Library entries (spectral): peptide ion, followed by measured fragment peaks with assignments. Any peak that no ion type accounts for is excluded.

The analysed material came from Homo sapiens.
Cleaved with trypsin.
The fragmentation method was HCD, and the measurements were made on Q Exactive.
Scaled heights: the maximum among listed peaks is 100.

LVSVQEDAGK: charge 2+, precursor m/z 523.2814
(84.082, 10) "imm. K-NH3"
(86.097, 100) "imm. L/I"
(101.072, 3) "imm. Q"
(129.103, 12) "y1-H2O"
(147.113, 3) "y1"
(185.165, 82) "a2"
(187.108, 3) "y2-NH3"
(213.160, 25) "b2"
(275.173, 7) "y3"
(282.182, 4) "b3-H2O"
(300.192, 3) "b3"
(372.191, 8) "y4-H2O"
(390.199, 7) "y4"
(519.243, 4) "y5"
(630.274, 9) "y6-NH3"
(647.300, 17) "y6"
(746.372, 4) "y7"
(833.400, 74) "y8"
(932.474, 10) "y9"
Probability correct: 99%

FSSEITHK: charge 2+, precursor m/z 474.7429
(74.061, 2) "imm. T"
(84.045, 2) "imm. E-H2O"
(84.081, 7) "imm. K-NH3"
(86.097, 7) "imm. L/I"
(102.055, 3) "imm. E"
(110.072, 7) "imm. H"
(120.081, 100) "imm. F"
(129.102, 9) "y1-H2O"
(130.087, 3) "y1-NH3"
(147.113, 7) "y1"
(207.113, 30) "a2"
(217.098, 2) "b2-H2O"
(235.107, 14) "b2"
(239.113, 4) "internal-TH"
(266.161, 4) "y2-H2O"
(284.173, 11) "y2"
(304.130, 1) "b3-H2O"
(348.687, 4) "y6-H2O++"
(357.692, 4) "y6++"
(385.220, 11) "y3"
(401.211, 3) "y7++"
(465.739, 1) "p-H2O++"
(480.293, 2) "y4-H2O"
(498.302, 6) "y4"
(609.337, 2) "y5-H2O"
(627.344, 5) "y5"
(696.364, 4) "y6-H2O"
(714.379, 25) "y6"
(783.393, 3) "y7-H2O"
(801.411, 21) "y7"
Probability correct: 99%